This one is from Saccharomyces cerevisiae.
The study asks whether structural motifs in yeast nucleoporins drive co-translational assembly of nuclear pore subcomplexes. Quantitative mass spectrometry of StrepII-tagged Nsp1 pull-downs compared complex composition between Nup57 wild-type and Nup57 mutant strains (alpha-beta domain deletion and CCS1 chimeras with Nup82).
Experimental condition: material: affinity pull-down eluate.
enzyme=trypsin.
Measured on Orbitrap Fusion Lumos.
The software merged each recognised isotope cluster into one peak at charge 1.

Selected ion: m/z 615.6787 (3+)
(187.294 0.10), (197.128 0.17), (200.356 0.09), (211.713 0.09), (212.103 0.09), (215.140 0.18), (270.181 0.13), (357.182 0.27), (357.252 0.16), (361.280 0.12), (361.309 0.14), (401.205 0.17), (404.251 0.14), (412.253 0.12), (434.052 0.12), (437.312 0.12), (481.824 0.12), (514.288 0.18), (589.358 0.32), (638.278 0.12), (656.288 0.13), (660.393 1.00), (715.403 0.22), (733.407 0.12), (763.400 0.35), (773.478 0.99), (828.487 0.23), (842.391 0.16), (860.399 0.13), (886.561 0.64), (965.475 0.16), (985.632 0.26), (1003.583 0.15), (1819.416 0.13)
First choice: EIGDGTTSVVIIASELLK
Confidence: 90%
Other candidates: nothing close
Chemical formula: C81H141N19O29
Calculated mass: 1844.0143 Da
Precursor mass error: +0.0 ppm
Matched intensity: 52%
Cleavages seen: 5 of 17
From protein: T-complex protein 1 subunit alpha (TCP1, P12612)
Protein positions: 93-110
Organism: Saccharomyces cerevisiae
Annotated peaks:
589.358,y5
660.393,y6
773.478,y7
886.561,y8
985.632,y9
860.399,b9
656.288,b7-H2O
842.391,b9-H2O
215.140,a2
401.205,IASE internal